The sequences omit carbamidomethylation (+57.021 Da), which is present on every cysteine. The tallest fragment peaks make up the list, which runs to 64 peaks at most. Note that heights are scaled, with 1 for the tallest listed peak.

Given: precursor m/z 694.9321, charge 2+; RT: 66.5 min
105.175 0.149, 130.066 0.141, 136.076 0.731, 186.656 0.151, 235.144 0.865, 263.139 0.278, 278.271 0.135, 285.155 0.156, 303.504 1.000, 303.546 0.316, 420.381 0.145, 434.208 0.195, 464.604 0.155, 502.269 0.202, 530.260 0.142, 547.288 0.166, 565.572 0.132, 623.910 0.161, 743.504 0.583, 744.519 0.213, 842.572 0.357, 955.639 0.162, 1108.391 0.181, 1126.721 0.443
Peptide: VYGNLVGLLTVLK, probability 90%
PTMs: none; Chemical formula: C66H113N15O17; Theoretical neutral mass: 1387.8439 Da; Share of listed intensity explained: 55%; Bond coverage: 4 of 12; Neutral mass: 1387.850 Da; Order not fixed by the main ion series: V1-Y2, G3-N4, G7-K13
Annotated peaks: 743.504 [y7], 842.572 [y8], 1126.721 [y11], 263.139 [b2], 434.208 [b4], 547.288 [b5], 530.260 [b5-NH3], 235.144 [a2], 285.155 [internal-GNL], 136.076 [Imm-Y]

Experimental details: Derived from Cohnella sp. A xanthan-degrading Cohnella sp. isolate from spoiled food thickener was grown on LB, glucose mineral medium or xanthan mineral medium. Culture supernatant secretomes (three biological replicates per medium) were compared by label-free proteomics to find xanthan-induced enzymes, leading to the xanthanase CspXan9 and its novel CBM66 xanthan-binding module. Experimental condition: strain: 56 VKM B-36720; genome: JAZDQE000000000; material: culture supernatant (secretome); extract: in-gel tryptic digest. The proteins underwent trypsin digestion. The peptide ions were fragmented by HCD; the mass spectrometer was Q Exactive HF.